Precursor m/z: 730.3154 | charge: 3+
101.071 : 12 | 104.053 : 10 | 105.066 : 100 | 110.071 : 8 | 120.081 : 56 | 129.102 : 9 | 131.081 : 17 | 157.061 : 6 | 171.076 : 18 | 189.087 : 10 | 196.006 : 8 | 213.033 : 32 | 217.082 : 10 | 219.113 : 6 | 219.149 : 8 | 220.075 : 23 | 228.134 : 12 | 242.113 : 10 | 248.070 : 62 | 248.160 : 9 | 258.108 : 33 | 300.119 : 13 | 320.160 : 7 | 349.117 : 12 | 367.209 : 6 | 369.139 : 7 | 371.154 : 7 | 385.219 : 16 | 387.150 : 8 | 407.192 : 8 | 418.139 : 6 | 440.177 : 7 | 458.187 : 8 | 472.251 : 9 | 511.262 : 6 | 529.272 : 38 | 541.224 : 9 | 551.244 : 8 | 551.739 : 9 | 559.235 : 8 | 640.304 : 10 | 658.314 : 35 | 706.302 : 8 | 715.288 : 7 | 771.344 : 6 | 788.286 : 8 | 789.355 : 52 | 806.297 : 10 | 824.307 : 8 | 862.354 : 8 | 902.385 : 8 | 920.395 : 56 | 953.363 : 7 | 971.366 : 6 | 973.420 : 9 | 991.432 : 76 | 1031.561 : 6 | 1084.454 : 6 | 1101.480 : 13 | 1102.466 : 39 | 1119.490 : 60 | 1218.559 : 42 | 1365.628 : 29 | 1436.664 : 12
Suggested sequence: SC(cam)TSESTAFVQAMMEGSHTK
Probability: 0.99
Modifications: carbamidomethylation on C2
Calculated monoisotopic mass: 2187.9235 Da
Error: +0.4 ppm
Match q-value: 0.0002
Protein match: Carnitine O-palmitoyltransferase 1, muscle isoform (CPT1B, Q92523)
Protein positions: 607-626
Protein's organism: Homo sapiens
Precursor neutral mass: 2187.924 Da
Order not fixed by the main ion series: S1-C2, S4-T7, T19-K20
Marked peaks: y9 = 991.432; b2 = 248.070; y10 = 1119.490; Imm-F = 120.081; y8 = 920.395; y7 = 789.355; y11 = 1218.559; y10-NH3 = 1102.466; y5 = 529.272; y6 = 658.314; y12 = 1365.628; a2 = 220.075; TS-H2O internal = 171.076; y3 = 385.219; y10-H2O = 1101.480; VQ internal = 228.134; y13 = 1436.664; Imm-Q = 101.071; b3 = 349.117; TS internal = 189.087; b8-H2O = 806.297; Imm-M = 104.053; SE internal = 217.082; y6-H2O = 640.304; y9-H2O = 973.420; y1-H2O = 129.102; y2 = 248.160; y4 = 472.251; y10-NH3^2 = 551.739; y10-H2O^2 = 551.244; b8 = 824.307; STAF internal = 407.192; y8-H2O = 902.385; Imm-H = 110.071; b9-H2O = 953.363; TAF internal = 320.160; y5-H2O = 511.262; AF internal = 219.113; b4-H2O = 418.139; y3-H2O = 367.209; y7-H2O = 771.344

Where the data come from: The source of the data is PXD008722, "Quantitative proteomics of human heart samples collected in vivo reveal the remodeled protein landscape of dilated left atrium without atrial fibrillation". This sample is of Homo sapiens origin. Experimental condition: material: right atrium biopsy; clinical group: mitral valve regurgitation; fraction: 9. Proteolysis was carried out with trypsin. The measurements used Q Exactive as the mass spectrometer and HCD for fragmentation.